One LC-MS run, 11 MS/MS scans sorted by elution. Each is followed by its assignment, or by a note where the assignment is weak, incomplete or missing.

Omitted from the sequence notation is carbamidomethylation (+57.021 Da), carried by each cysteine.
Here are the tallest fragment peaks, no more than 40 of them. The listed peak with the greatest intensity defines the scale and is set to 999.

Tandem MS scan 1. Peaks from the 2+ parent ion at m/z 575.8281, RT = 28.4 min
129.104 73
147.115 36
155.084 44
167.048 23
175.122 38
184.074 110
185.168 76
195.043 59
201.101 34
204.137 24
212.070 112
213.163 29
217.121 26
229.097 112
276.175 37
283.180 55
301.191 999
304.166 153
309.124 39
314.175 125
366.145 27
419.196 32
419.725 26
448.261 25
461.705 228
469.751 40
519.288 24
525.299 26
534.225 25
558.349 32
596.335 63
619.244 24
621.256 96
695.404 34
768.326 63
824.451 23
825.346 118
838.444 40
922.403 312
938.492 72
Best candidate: IVNEVAHVNR
Match confidence: 0.90
Ion assignments: {"175.122": "y1", "525.299": "y4", "596.335": "y5", "695.404": "y6", "824.451": "y7", "938.492": "y8", "469.751": "y8^2", "519.288": "y9^2", "213.163": "b2", "185.168": "a2"}
Likely co-fragmented peptide: NNPGFSDDER, 2+, precursor 575.75. Ions: b2 229.097, y2 304.166, y3 419.196, y4 534.225, y5 621.256, y6 768.326, y7 825.346, y8 922.403

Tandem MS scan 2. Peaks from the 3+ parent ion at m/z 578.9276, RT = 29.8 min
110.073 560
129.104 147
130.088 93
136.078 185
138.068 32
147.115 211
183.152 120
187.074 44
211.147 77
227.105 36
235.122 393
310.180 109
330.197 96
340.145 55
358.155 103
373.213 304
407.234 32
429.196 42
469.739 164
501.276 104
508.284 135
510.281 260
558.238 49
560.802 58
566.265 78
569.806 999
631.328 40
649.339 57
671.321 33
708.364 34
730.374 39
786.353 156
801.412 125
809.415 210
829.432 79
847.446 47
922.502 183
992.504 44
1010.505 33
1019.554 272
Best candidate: EAGEEMEVSQM[Oxidation]HVSR
Match confidence: 0.35
Not ruled out: EAGEEM[Oxidation]EVSQMHVSR - 0.20; none of these - 0.45
Too few site-determining ions to place the modification firmly.
Ion assignments (top candidate): {"110.073": "immonium H"}

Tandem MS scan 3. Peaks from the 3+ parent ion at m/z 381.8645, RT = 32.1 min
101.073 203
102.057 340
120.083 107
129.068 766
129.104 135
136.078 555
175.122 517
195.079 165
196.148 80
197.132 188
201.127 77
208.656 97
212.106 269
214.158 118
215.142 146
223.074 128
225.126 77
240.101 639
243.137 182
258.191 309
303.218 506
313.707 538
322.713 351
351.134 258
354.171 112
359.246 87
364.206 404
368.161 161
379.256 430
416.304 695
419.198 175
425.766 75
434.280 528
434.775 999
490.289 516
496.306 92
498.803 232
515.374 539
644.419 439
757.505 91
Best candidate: YYGTYHALR
Match confidence: 0.90
Ion assignments: {"175.122": "y1", "359.246": "y3", "496.306": "y4", "136.078": "immonium Y"}

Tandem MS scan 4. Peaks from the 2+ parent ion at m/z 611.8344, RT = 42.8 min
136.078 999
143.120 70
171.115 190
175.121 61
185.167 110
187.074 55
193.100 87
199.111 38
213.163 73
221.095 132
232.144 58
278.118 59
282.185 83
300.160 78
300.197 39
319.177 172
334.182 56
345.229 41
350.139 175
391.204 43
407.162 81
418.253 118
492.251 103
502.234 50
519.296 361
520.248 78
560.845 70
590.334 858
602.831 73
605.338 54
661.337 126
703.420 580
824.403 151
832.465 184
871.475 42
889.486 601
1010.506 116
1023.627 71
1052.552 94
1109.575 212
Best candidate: LGYGEIATVSGR
Match confidence: 0.99
Ion assignments: {"175.121": "y1", "232.144": "y2", "319.177": "y3", "519.296": "y5", "590.334": "y6", "703.420": "y7", "832.465": "y8", "889.486": "y9", "1052.552": "y10", "1109.575": "y11", "171.115": "b2", "334.182": "b3", "391.204": "b4", "520.248": "b5", "871.475": "y9-18", "502.234": "b5-18", "143.120": "a2", "492.251": "a5", "602.831": "precursor-18^2", "187.074": "int GE", "193.100": "int GY-28", "221.095": "int GY", "278.118": "int GYG", "300.160": "int GEI", "350.139": "int YGE", "407.162": "int GYGE", "136.078": "immonium Y"}
Likely co-fragmented peptide: VLSVYGGSDIGR, 2+, precursor 611.83. Ions: b2 213.163, b3 300.197, y3 345.229, y7 661.337, y8 824.403, y10 1010.506

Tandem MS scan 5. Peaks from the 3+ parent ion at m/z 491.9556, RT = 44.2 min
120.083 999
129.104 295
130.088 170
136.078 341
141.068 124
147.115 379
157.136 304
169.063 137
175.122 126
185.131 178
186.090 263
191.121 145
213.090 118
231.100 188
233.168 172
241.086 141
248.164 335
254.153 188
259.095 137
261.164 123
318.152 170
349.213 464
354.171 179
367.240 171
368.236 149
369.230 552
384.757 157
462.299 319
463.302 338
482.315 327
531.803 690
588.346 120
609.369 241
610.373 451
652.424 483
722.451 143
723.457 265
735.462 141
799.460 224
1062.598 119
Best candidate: ANLLPEDKVAYIK
Match confidence: 0.90
Ion assignments: {"147.115": "y1", "1062.598": "y9", "531.803": "y9^2", "588.346": "y10^2", "186.090": "b2", "129.104": "y1-18", "130.088": "y1-17", "169.063": "b2-17", "136.078": "immonium Y"}
Likely co-fragmented peptide: EELFITTK, 2+, precursor 490.78. Ions: y2 248.164, b2 259.095, y3 349.213, y4 462.299, y5 609.369, y6 722.451

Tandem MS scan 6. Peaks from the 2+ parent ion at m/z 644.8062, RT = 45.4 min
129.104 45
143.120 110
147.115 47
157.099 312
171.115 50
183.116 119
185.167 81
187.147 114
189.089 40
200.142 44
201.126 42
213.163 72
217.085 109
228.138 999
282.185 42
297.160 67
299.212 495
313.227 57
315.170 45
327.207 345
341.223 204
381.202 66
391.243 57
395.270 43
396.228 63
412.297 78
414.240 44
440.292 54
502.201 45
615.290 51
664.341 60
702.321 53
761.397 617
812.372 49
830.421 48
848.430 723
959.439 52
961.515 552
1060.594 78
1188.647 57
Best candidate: SELFEANMYGK
Match confidence: 0.90
Ion assignments: {"147.115": "y1", "812.372": "y7", "959.439": "y8", "217.085": "b2", "189.089": "a2"}

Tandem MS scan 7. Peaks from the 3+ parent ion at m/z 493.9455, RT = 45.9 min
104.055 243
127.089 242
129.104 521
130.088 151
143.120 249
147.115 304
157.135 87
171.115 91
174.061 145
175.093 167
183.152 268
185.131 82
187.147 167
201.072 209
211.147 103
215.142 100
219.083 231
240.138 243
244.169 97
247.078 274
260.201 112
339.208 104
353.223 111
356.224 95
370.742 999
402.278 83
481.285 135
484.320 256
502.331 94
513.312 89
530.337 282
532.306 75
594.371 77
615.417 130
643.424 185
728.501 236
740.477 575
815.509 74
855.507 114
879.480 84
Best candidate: AMTLALADAHLQPK
Match confidence: 0.90
Ion assignments: {"147.115": "y1", "244.169": "y2", "879.480": "y8", "532.306": "y10^2", "130.088": "y1-17", "175.093": "a2", "104.055": "immonium M"}

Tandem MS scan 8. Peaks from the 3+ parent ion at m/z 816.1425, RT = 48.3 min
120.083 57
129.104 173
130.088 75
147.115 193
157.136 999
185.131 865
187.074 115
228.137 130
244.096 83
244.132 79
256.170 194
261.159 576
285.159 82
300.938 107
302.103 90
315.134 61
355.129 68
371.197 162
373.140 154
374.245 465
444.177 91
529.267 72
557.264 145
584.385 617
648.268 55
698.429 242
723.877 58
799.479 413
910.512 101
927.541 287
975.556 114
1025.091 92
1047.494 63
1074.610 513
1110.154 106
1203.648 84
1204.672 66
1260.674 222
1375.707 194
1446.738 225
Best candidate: VQGLVSGAVHSTGDTVRPALQIIK
Match confidence: 0.60
Not ruled out: none of these - 0.40
Ion assignments: {"147.115": "y1", "975.556": "y19^2", "1025.091": "y20^2", "1110.154": "y22^2", "228.137": "b2", "285.159": "b3", "129.104": "y1-18", "130.088": "y1-17"}

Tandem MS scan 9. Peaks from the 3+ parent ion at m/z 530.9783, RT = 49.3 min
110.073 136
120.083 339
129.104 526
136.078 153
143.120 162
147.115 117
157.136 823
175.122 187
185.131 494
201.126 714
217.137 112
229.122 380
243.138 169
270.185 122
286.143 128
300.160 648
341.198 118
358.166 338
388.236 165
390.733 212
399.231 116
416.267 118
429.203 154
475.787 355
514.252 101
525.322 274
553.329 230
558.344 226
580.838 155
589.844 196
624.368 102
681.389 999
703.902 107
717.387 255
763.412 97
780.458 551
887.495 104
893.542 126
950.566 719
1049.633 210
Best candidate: LADIEVGLVGAHQLR
Match confidence: 0.99
Ion assignments: {"175.122": "y1", "416.267": "y3", "553.329": "y4", "624.368": "y5", "681.389": "y6", "341.198": "y6^2", "780.458": "y7", "390.733": "y7^2", "893.542": "y8", "950.566": "y9", "475.787": "y9^2", "1049.633": "y10", "525.322": "y10^2", "589.844": "y11^2", "703.902": "y13^2", "185.131": "b2", "300.160": "b3", "580.838": "y11-18^2", "157.136": "a2", "201.126": "int DI-28", "229.122": "int DI", "243.138": "int IE", "270.185": "int VGL", "286.143": "int EVG", "358.166": "int DIE", "399.231": "int IEVG", "429.203": "int ADIE", "110.073": "immonium H"}

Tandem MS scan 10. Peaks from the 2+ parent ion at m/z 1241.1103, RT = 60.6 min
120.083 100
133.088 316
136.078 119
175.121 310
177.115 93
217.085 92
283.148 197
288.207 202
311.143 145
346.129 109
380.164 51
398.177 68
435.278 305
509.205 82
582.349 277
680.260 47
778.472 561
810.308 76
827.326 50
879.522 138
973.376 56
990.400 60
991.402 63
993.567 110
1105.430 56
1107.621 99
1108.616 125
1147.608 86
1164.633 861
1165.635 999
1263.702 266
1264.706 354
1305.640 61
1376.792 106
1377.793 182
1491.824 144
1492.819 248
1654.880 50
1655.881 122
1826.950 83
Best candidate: FYSEEGNYDLVGNNTPVFFIR
Match confidence: 0.99
Ion assignments: {"175.121": "y1", "288.207": "y2", "435.278": "y3", "582.349": "y4", "778.472": "y6", "879.522": "y7", "993.567": "y8", "1107.621": "y9", "1164.633": "y10", "1263.702": "y11", "1376.792": "y12", "1491.824": "y13", "1654.880": "y14", "311.143": "b2", "398.177": "b3", "827.326": "b7", "990.400": "b8", "1105.430": "b9", "1147.608": "y10-17", "380.164": "b3-18", "509.205": "b4-18", "810.308": "b7-17", "973.376": "b8-17", "283.148": "a2", "217.085": "int SE", "346.129": "int SEE", "120.083": "immonium F", "136.078": "immonium Y", "991.402": "b8 13C", "1108.616": "y9 13C", "1165.635": "y10 13C", "1264.706": "y11 13C", "1492.819": "y13 13C"}

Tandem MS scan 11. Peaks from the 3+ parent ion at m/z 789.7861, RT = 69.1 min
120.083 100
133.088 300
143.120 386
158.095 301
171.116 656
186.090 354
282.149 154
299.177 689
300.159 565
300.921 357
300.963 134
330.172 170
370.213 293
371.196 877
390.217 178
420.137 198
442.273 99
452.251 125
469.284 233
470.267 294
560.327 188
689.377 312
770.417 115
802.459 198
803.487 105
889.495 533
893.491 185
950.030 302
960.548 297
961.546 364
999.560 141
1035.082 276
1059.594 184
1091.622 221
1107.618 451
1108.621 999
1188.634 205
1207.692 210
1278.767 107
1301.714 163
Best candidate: NALAVIVFTHLEGLSIEAVQSR
Match confidence: 0.90
Ion assignments: {"390.217": "y3", "560.327": "y5", "689.377": "y6", "802.459": "y7", "889.495": "y8", "1059.594": "y10", "1188.634": "y11", "1301.714": "y12", "770.417": "y14^2", "893.491": "y16^2", "950.030": "y17^2", "999.560": "y18^2", "1035.082": "y19^2", "1091.622": "y20^2", "186.090": "b2", "299.177": "b3", "370.213": "b4", "469.284": "b5", "282.149": "b3-17", "452.251": "b5-17", "158.095": "a2", "300.159": "int LEG", "330.172": "int SIE", "120.083": "immonium F"}

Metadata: Conditions of this sample: material: bacterial cells; medium: meat simulation medium; time: exponential growth phase. Peptides were produced with trypsin as the protease. Data were collected with HCD fragmentation on Q Exactive HF-X.